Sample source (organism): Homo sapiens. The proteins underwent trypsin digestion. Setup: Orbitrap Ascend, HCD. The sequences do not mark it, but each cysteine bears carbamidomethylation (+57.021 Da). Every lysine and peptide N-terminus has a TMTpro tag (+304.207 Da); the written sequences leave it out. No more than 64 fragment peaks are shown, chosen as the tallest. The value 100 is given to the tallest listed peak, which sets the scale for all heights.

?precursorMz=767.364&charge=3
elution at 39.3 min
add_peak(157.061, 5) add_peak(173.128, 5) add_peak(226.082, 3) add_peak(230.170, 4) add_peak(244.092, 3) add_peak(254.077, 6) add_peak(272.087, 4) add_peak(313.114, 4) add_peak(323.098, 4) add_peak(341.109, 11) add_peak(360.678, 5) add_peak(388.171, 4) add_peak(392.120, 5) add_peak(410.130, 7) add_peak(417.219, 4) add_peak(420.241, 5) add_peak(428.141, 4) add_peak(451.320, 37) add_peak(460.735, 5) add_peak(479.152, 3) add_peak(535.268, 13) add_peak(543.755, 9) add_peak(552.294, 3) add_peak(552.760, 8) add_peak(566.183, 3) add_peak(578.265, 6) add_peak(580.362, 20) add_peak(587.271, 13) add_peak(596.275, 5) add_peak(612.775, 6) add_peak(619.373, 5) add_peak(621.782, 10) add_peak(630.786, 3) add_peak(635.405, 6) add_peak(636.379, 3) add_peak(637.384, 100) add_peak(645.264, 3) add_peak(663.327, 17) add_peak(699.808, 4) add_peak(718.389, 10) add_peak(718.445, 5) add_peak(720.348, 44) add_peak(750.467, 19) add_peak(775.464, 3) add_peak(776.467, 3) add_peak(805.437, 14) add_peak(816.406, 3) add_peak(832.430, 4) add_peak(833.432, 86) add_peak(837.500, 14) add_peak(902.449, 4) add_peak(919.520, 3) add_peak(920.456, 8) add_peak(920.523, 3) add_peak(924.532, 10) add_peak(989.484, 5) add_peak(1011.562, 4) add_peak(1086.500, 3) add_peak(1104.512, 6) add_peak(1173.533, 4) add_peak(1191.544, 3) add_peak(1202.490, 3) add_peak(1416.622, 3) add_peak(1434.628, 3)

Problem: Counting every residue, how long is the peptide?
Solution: It has 16 residues.

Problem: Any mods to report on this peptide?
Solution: Yes, phosphorylation on S7.

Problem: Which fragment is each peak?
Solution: 637.384 is y3; 833.432 is b5; 720.348 is b4; 451.320 is y1; 580.362 is y2; 750.467 is y4; 663.327 is b3; 837.500 is y5; 805.437 is a5; 535.268 is b2; 924.532 is y6; 920.456 is b6; 1104.512 is b8-H3PO4; 420.241 is b1; 619.373 is y3-H2O; 989.484 is b7-H3PO4; 1011.562 is y7; 902.449 is b6-H2O; 244.092 is DQ internal; 816.406 is b5-NH3; 1202.490 is b8; 1191.544 is b9-H3PO4

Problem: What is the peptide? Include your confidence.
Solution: DDQGLSS(+79.97)DSSSSLGEK
Posterior probability: 95%